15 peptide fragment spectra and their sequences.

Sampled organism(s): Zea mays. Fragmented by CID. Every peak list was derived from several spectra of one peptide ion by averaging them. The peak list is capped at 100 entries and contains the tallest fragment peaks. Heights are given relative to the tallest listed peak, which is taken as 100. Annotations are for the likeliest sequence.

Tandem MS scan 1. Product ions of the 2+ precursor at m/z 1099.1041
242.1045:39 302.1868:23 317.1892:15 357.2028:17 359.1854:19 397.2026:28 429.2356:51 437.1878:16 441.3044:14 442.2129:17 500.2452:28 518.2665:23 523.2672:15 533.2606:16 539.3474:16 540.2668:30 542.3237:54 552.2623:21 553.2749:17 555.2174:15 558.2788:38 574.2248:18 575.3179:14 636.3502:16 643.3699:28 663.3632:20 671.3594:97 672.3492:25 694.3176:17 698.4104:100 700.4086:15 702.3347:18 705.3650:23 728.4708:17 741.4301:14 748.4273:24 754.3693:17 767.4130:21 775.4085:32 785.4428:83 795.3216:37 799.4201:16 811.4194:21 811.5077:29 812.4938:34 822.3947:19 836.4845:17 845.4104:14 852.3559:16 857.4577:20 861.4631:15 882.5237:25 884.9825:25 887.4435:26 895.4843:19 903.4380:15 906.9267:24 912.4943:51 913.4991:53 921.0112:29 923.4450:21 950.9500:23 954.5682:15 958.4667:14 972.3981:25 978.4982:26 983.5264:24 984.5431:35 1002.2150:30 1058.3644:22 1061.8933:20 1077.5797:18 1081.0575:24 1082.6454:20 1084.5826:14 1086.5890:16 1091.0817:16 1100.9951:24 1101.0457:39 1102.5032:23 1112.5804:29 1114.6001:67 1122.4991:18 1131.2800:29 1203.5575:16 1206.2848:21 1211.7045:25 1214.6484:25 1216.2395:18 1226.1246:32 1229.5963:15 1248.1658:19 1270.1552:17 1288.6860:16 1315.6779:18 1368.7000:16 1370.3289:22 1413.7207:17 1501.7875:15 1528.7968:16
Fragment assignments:
  242.1045 b3-H2O
  359.1854 b4
  429.2356 y4
  540.2668 b6-H2O
  542.3237 y5
  558.2788 b6
  643.3699 a7
  671.3594 b7
  698.4104 y7
  767.4130 b8-NH3
  811.4194 y16-H2O²⁺
  811.5077 y8
  882.5237 y9
  895.4843 b9-NH3
  912.4943 b9
  913.4991 b9 iso1
  983.5264 b10
  1084.5826 b11
  1214.6484 y12
  1315.6779 b13
  1368.7000 b14-H2O
  1413.7207 y14
Top candidate: ASTVAQILQATC[+57.0215]AAIGVLQGPK [0.99]

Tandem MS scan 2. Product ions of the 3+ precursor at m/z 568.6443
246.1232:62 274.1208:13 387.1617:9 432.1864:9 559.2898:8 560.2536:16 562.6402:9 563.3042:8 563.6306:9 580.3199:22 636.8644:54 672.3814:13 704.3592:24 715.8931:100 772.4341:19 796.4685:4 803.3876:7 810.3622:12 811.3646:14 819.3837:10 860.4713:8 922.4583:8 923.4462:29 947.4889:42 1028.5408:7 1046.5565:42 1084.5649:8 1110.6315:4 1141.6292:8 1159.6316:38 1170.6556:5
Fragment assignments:
  246.1232 a2
  274.1208 b2
  432.1864 b4
  562.6402 precursor-H2O³⁺
  580.3199 y10²⁺
  636.8644 y11²⁺
  672.3814 y12²⁺
  704.3592 y6
  715.8931 y13²⁺
  772.4341 y14²⁺
  860.4713 y7
  947.4889 y8
  1028.5408 y9-H2O
  1046.5565 y9
  1141.6292 y10-H2O
  1159.6316 y10
Top candidate: C[+57.0215]LSAIIVSRPEMLSK [0.99]

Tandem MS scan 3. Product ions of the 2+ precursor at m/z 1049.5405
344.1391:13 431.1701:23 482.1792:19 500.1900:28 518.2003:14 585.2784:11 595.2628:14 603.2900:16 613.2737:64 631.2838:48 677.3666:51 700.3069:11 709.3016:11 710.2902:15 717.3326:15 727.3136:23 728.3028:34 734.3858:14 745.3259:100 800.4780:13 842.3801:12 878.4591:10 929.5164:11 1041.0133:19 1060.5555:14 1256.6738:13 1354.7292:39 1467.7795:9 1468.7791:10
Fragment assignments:
  344.1391 b3
  431.1701 b4
  500.1900 b5-H2O
  518.2003 b5
  603.2900 a6
  613.2737 b6-H2O
  631.2838 b6
  677.3666 y13²⁺
  717.3326 a7
  727.3136 b7-H2O
  728.3028 b7-NH3
  734.3858 y14²⁺
  745.3259 b7
  800.4780 y8
  842.3801 b8
  929.5164 y9
  1041.0133 precursor-NH3²⁺
  1060.5555 y10
  1256.6738 y12
  1467.7795 y14
  1468.7791 y14 iso1
Top candidate: DDLSSLNPPVMEGLDALLAK [0.90]

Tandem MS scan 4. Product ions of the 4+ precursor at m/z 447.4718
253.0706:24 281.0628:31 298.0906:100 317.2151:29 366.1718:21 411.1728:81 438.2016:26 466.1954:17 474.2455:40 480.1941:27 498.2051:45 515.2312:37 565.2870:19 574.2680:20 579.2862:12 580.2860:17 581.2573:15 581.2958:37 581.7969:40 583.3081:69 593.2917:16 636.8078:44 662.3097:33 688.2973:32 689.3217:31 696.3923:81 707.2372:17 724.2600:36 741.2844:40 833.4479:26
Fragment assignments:
  298.0906 b2
  317.2151 y3
  411.1728 b3
  466.1954 internal DVNH
  474.2455 y8²⁺
  480.1941 b4-H2O
  498.2051 b4
  581.2958 y10²⁺
  581.7969 y10²⁺ iso1
  583.3081 y5
  636.8078 y11-NH3²⁺
  696.3923 y6
  724.2600 b6-NH3
  741.2844 b6
  833.4479 y7
Top candidate: C[+57.0215]HISQDVNHLHEGIK [0.99]

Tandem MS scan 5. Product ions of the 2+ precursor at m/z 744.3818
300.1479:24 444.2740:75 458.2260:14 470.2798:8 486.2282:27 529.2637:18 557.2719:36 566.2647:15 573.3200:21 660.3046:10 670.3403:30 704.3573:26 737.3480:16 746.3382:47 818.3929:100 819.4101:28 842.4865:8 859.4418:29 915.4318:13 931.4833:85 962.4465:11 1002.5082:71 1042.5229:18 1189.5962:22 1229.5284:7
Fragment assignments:
  300.1479 b3
  444.2740 y4
  486.2282 b4
  529.2637 a5
  557.2719 b5
  573.3200 y5
  670.3403 b6
  704.3573 y6
  818.3929 y7
  819.4101 y7 iso1
  915.4318 b8
  931.4833 y8
  1002.5082 y9
Top candidate: AVEWALNMEPSIK [0.99]

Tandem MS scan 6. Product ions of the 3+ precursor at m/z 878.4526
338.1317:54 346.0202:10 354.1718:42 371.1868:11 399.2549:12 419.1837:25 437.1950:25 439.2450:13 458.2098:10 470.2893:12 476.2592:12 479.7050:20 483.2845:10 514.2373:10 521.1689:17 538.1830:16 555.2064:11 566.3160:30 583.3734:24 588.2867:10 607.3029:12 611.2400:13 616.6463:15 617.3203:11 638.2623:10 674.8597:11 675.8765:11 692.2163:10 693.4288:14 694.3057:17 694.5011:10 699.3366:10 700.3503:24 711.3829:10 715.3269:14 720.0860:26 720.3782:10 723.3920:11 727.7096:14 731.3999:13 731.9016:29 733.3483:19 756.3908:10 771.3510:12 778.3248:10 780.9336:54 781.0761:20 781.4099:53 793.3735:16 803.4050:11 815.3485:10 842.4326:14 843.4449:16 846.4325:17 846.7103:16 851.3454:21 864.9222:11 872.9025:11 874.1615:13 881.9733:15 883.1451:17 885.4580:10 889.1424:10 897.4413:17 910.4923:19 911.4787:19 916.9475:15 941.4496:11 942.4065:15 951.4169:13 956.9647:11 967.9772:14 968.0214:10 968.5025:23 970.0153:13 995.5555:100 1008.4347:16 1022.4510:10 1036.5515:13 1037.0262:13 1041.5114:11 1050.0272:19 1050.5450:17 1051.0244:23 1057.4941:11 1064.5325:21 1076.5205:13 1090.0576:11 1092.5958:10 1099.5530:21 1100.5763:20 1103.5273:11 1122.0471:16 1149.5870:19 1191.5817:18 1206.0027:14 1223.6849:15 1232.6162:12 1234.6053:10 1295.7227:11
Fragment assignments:
  338.1317 y3
  354.1718 internal PQQ
  371.1868 internal VVDG
  399.2549 b4
  419.1837 y4-H2O
  437.1950 y4
  470.2893 b5
  538.1830 internal MQDY
  566.3160 internal PQQLV
  583.3734 b6
  674.8597 b13²⁺
  699.3366 y6
  731.3999 b14²⁺
  780.9336 b15²⁺
  910.4923 b17²⁺
  942.4065 y8
  968.0214 b18²⁺
  995.5555 b10
  1090.0576 b20-H2O²⁺
  1092.5958 b11
  1234.6053 b23²⁺
Top candidate: ATILALGHAFPQQLVMQDYVVDGF [0.99]

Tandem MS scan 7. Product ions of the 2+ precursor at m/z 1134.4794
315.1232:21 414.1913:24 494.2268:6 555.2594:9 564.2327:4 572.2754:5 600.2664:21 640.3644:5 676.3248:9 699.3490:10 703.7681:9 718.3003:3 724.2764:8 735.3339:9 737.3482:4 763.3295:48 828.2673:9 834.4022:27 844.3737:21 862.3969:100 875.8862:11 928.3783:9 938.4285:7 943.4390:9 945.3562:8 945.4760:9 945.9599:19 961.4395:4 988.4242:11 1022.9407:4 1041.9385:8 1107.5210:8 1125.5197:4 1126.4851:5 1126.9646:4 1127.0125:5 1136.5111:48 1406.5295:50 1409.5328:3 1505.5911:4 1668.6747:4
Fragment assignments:
  315.1232 b4
  414.1913 b5
  494.2268 y4
  572.2754 a6
  600.2664 b6
  703.7681 y12²⁺
  724.2764 y6
  735.3339 a7
  763.3295 b7
  834.4022 a8
  844.3737 b8-H2O
  862.3969 b8
  1406.5295 y12
  1505.5911 y13
Top candidate: DAAGVWYVPYSDGYDDGFDR [0.90]

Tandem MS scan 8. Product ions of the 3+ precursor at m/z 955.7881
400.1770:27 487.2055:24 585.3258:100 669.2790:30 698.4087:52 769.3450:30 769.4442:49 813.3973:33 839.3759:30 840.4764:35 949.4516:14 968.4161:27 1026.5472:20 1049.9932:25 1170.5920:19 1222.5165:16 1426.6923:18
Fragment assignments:
  585.3258 y7
  669.2790 b7
  698.4087 y8
  769.4442 y9
  813.3973 y19²⁺
  839.3759 b9
  840.4764 y10
  949.4516 y22²⁺
  968.4161 b10
  1026.5472 y12
  1170.5920 y14
  1222.5165 b13-H2O
Top candidate: AEDAPNAVAEGSQPAASEGSADAALPAAAGAK [0.90]

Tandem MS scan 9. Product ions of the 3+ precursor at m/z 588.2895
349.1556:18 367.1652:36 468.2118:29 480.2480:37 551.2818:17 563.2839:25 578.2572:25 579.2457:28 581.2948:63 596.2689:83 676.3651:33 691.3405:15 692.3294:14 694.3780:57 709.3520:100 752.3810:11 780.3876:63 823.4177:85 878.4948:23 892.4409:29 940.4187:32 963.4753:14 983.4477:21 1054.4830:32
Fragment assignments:
  349.1556 b4-H2O
  367.1652 b4
  468.2118 y4
  480.2480 b5
  563.2839 b6-H2O
  578.2572 y5-H2O
  579.2457 y5-NH3
  581.2948 b6
  596.2689 y5
  676.3651 b7-H2O
  691.3405 y6-H2O
  692.3294 y6-NH3
  694.3780 b7
  709.3520 y6
  780.3876 y7
  823.4177 b8
  940.4187 y8
  983.4477 b9
  1054.4830 b10
Top candidate: AASHITLEC[+57.0215]ALQTHPN [0.99]

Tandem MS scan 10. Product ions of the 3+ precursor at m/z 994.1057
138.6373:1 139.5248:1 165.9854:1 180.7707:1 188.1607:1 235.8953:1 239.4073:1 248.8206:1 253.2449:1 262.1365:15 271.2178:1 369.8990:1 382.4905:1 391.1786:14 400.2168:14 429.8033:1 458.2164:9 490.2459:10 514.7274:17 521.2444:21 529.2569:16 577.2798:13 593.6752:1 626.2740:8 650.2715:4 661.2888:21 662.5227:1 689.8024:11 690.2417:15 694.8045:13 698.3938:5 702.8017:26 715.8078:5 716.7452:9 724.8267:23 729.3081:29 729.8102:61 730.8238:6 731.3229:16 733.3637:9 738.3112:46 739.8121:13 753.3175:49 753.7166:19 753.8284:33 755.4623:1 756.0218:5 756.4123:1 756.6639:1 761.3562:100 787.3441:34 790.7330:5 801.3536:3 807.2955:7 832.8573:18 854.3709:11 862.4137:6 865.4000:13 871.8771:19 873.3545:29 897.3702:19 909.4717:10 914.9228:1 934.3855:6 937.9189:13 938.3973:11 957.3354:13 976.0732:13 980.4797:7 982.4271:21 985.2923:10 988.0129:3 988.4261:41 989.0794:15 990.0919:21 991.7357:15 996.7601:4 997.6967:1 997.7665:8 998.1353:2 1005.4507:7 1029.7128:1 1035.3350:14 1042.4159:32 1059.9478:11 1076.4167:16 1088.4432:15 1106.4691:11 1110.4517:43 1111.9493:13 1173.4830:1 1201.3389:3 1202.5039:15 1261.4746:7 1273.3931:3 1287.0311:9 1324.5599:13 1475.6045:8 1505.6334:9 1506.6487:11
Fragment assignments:
  262.1365 y2
  391.1786 y3
  400.2168 internal KPSS
  458.2164 internal AEEK
  490.2459 y4
  529.2569 b5
  577.2798 y5
  650.2715 b13-H2O²⁺
  661.2888 y12²⁺
  702.8017 b14²⁺
  729.3081 b15-H2O²⁺
  729.8102 b15-NH3²⁺
  738.3112 b15²⁺
  753.3175 y14²⁺
  753.8284 y14²⁺ iso1
  761.3562 y7
  862.4137 y8
  871.8771 b18-H2O²⁺
  937.9189 b19²⁺
  938.3973 y18-H2O²⁺
  988.4261 precursor-NH3³⁺
  1059.9478 b21²⁺
  1088.4432 y10-H2O
  1106.4691 y10
  1110.4517 b22²⁺
  1202.5039 b24²⁺
  1287.0311 b26-NH3²⁺
  1475.6045 b15
  1505.6334 y14
  1506.6487 y14 iso1
Top candidate: AAEEKPSSGTETESAPSTNDETPSSVEDK [0.90]

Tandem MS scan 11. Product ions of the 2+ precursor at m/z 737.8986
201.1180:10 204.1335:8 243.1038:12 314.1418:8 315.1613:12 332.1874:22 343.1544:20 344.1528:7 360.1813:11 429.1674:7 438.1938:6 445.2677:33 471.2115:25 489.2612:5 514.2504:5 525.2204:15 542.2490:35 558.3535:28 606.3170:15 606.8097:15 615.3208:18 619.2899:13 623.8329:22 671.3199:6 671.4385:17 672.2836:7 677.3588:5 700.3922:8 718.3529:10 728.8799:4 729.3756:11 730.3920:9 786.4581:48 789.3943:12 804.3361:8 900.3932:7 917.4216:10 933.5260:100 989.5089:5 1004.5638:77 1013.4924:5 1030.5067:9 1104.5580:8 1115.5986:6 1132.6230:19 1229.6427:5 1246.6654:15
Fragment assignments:
  201.1180 a2
  204.1335 y2
  243.1038 internal NQ
  314.1418 internal NQA
  315.1613 a3
  332.1874 y3
  343.1544 b3
  344.1528 b3 iso1
  445.2677 y4
  471.2115 b4
  489.2612 internal FDLL
  514.2504 a5
  525.2204 b5-NH3
  542.2490 b5
  558.3535 y5
  615.3208 y11-NH3²⁺
  623.8329 y11²⁺
  671.4385 y6
  672.2836 b6-NH3
  728.8799 precursor-H2O²⁺
  729.3756 precursor-NH3²⁺
  786.4581 y7
  804.3361 b7
  900.3932 b8-NH3
  917.4216 b8
  933.5260 y8
  1004.5638 y9
  1013.4924 b9-NH3
  1030.5067 b9
  1115.5986 y10-NH3
  1132.6230 y10
  1229.6427 y11-NH3
  1246.6654 y11
Top candidate: DINQAFDLLLQGK [0.99]

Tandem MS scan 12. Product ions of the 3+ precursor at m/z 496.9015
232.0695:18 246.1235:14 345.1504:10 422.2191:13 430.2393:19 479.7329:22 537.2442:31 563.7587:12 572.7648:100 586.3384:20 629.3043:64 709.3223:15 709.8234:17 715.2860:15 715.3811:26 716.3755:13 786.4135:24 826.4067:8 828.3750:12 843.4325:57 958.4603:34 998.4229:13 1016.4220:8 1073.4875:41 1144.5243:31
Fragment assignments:
  232.0695 b2
  345.1504 b3
  422.2191 y7²⁺
  430.2393 y3
  479.7329 y8²⁺
  537.2442 y9²⁺
  563.7587 y10-H2O²⁺
  572.7648 y10²⁺
  586.3384 y4
  629.3043 y11²⁺
  709.3223 y12²⁺
  709.8234 y12²⁺ iso1
  715.3811 y5
  716.3755 y5 iso1
  786.4135 y6
  826.4067 y7-NH3
  843.4325 y7
  958.4603 y8
  1073.4875 y9
  1144.5243 y10
Top candidate: AC[+57.0215]IADDGAERPWK [0.99]

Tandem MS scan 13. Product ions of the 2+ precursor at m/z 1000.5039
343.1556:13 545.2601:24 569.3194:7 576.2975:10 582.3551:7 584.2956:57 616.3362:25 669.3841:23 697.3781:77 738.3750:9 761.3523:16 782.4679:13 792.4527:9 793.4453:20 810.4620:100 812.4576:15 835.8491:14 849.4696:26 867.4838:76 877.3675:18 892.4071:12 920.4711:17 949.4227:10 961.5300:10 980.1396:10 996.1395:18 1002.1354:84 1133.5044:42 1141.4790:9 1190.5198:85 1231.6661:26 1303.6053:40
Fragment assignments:
  343.1556 b4
  584.2956 b6
  669.3841 a7
  697.3781 b7
  761.3523 y7
  782.4679 a8
  792.4527 b8-H2O
  793.4453 b8-NH3
  810.4620 b8
  849.4696 b9-H2O
  867.4838 b9
  892.4071 y8
  949.4227 y9
  1133.5044 y11
  1190.5198 y12
  1303.6053 y13
Top candidate: DGGIQLLLGPSGMGEEGELK [0.90]

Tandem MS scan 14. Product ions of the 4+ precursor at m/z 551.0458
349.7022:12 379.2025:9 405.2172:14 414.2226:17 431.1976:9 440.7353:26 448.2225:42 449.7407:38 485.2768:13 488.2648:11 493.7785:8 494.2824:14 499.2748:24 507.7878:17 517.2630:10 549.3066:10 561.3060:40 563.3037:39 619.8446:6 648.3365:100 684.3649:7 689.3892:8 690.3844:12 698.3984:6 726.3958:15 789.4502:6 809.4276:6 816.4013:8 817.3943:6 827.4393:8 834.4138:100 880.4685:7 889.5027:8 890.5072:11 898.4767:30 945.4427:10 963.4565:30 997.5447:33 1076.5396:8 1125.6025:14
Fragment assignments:
  379.2025 b4
  405.2172 b8-H2O²⁺
  414.2226 b8²⁺
  431.1976 y3-NH3
  440.7353 b9-H2O²⁺
  448.2225 y3
  449.7407 b9²⁺
  499.2748 b10²⁺
  561.3060 y4
  563.3037 b11²⁺
  619.8446 b12²⁺
  648.3365 y5
  684.3649 b13²⁺
  698.3984 a7
  726.3958 b7
  809.4276 b8-H2O
  816.4013 y6-H2O
  817.3943 y6-NH3
  827.4393 b8
  834.4138 y6
  880.4685 b9-H2O
  898.4767 b9
  945.4427 y7-H2O
  963.4565 y7
  997.5447 b10
  1076.5396 y8
  1125.6025 b11
Top candidate: AHAVHPITAVQLEWSLWSR [0.99]

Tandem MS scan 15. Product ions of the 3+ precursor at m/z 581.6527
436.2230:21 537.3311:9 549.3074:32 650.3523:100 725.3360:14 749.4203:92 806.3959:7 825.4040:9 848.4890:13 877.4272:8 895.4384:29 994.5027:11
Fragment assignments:
  436.2230 y3
  537.3311 b6
  549.3074 y4
  650.3523 y5
  749.4203 y6
  806.3959 b9-H2O
  848.4890 y7
  877.4272 b10-H2O
  895.4384 b10
  994.5027 b11
Top candidate: AVGPVLDGDAVVTINFR [0.90]